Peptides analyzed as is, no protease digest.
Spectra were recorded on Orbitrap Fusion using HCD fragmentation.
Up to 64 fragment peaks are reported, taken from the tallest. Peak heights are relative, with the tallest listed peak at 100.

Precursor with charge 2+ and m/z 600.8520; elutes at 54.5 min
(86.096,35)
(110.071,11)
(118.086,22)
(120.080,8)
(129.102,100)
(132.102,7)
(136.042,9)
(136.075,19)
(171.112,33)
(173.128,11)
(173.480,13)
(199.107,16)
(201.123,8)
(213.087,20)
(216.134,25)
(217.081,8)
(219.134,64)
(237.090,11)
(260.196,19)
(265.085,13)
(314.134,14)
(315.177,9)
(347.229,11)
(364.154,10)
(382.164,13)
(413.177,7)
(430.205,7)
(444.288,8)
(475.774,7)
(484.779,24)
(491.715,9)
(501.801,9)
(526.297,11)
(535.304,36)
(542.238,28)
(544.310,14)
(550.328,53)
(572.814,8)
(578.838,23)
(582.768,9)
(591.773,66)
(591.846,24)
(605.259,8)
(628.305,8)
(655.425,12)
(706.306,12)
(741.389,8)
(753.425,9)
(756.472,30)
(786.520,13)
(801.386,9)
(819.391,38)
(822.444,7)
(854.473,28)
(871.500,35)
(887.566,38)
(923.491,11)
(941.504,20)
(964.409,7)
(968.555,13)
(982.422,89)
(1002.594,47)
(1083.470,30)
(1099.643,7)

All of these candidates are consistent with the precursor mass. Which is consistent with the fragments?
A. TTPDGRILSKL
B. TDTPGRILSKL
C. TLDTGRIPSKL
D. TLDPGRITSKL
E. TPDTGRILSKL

Candidate E. Looking at matched b and y ions, we get 11 for A, 12 for B, 9 for C, 9 for D and 17 for E.

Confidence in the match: very strong, 99%
Interpreted peaks: 132.10 is y1, 260.20 is y2, 347.23 is y3, 786.52 is y7, 887.57 is y8, 444.29 is y8^2, 1002.59 is y9, 501.80 is y9^2, 1099.64 is y10, 550.33 is y10^2, 199.11 is b2, 314.13 is b3, 628.31 is b6, 741.39 is b7, 854.47 is b8, 941.50 is b9, 535.30 is b10^2, 923.49 is b9-18, 526.30 is b10-18^2, 171.11 is a2, 591.85 is precursor-18^2, 315.18 is internal TGR, 430.21 is internal DTGR, 86.10 is L/I immonium